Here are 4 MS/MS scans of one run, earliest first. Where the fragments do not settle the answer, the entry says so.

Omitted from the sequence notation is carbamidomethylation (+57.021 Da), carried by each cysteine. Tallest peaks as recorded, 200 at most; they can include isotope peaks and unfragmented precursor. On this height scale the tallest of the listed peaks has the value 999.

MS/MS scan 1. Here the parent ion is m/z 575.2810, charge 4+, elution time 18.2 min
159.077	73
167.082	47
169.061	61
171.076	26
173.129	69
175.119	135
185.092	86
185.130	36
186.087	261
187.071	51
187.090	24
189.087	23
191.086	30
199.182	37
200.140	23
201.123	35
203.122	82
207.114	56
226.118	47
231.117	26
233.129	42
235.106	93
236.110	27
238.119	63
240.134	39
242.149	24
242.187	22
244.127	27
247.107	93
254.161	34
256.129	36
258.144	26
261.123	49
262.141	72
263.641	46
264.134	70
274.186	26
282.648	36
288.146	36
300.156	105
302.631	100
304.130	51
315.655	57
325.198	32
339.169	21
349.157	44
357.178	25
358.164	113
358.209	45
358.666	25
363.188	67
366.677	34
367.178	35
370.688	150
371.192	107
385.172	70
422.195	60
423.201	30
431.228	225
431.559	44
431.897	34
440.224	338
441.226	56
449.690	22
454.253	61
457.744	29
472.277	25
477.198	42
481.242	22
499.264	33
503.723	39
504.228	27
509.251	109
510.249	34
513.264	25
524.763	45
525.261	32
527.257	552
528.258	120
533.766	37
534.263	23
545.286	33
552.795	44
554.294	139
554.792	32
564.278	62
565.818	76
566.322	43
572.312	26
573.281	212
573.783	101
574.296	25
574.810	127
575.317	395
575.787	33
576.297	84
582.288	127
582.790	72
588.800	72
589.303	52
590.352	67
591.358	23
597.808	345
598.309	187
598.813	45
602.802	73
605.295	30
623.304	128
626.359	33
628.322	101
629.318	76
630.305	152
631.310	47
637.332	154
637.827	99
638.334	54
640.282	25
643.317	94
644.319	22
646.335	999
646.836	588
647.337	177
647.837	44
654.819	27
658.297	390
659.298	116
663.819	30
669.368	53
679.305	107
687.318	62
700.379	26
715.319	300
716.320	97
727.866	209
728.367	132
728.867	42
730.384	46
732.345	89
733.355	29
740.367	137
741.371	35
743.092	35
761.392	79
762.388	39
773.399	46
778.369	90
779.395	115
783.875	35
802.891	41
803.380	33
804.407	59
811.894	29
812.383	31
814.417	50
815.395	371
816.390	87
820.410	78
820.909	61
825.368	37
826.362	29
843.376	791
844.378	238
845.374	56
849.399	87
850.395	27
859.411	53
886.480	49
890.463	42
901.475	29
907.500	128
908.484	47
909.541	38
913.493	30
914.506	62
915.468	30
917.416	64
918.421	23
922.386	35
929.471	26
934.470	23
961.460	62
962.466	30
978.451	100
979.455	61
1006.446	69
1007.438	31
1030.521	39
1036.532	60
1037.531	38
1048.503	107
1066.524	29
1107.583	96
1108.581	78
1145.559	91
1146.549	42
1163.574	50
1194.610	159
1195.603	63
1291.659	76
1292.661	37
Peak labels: none
Leading candidate: not identified

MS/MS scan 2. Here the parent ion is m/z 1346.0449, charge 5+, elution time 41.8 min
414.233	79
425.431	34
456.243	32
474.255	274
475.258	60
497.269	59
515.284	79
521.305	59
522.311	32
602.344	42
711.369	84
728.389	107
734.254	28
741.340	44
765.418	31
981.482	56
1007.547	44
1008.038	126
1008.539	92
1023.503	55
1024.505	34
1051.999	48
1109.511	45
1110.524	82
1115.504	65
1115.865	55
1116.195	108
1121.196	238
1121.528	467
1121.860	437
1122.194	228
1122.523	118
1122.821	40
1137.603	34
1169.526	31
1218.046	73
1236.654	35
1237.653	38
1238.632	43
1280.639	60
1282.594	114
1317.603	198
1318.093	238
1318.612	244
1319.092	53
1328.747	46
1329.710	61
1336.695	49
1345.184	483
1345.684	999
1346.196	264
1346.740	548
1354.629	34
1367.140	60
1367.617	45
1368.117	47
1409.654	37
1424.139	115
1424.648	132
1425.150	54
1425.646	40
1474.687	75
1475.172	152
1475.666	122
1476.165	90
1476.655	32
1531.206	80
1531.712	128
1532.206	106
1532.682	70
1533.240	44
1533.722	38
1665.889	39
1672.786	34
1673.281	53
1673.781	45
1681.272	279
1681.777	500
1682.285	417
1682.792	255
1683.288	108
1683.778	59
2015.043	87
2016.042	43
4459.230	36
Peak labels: none
Leading candidate: unassigned

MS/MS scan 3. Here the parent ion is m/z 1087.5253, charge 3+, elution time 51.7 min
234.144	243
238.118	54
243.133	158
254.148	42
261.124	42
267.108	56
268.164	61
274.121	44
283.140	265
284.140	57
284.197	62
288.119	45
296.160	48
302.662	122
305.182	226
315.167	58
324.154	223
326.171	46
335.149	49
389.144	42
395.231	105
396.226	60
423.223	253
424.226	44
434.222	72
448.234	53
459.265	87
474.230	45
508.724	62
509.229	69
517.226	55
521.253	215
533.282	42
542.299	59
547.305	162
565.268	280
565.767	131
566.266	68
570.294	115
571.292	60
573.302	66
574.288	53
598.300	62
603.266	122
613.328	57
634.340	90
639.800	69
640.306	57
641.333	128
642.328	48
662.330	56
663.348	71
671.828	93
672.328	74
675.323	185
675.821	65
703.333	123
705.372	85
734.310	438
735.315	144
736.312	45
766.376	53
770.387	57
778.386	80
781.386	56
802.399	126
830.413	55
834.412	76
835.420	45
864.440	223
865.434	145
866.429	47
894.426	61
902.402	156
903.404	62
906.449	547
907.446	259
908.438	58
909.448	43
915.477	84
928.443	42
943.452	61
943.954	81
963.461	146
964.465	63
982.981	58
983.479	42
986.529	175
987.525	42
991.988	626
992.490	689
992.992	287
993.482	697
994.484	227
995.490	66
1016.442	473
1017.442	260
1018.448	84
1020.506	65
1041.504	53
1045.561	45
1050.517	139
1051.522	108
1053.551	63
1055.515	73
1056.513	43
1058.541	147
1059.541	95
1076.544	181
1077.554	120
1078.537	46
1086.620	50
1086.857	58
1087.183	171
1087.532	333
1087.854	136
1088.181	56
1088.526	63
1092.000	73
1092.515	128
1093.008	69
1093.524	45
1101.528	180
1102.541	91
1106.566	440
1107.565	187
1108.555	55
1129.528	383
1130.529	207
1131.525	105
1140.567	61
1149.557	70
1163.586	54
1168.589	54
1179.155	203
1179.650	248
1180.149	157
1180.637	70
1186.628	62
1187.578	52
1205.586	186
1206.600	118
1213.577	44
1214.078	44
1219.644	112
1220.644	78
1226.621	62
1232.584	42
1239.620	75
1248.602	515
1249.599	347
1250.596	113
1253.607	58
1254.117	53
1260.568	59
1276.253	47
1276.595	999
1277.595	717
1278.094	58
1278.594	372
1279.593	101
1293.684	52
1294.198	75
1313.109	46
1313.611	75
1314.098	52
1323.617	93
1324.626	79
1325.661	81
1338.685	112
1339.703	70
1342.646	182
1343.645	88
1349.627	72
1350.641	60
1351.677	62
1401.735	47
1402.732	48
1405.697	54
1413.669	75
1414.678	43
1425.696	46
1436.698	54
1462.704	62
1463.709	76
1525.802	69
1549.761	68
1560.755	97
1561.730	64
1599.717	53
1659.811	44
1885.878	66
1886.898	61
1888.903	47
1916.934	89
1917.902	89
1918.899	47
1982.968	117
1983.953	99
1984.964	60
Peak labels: none
Leading candidate: not identified

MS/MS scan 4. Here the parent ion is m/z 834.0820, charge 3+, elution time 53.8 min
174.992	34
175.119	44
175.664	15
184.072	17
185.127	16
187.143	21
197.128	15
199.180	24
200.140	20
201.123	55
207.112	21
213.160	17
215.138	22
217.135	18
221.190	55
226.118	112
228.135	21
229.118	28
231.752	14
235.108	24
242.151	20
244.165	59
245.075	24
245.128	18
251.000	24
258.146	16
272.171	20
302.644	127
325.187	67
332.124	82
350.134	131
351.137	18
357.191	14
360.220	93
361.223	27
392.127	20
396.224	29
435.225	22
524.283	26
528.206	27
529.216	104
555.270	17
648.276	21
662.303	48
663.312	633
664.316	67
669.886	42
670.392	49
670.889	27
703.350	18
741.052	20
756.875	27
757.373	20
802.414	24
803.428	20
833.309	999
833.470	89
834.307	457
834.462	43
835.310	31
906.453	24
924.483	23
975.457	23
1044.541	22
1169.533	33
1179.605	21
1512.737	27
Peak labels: none
Leading candidate: no peptide assigned

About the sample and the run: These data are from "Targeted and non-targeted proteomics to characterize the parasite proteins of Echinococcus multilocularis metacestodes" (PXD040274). Species: Echinococcus multilocularis. Sample conditions: material: metacestode vesicle tissue; method: nanoLC C18, Q Exactive, data-dependent label-free. Digestion protease: trypsin. Fragmentation type: HCD.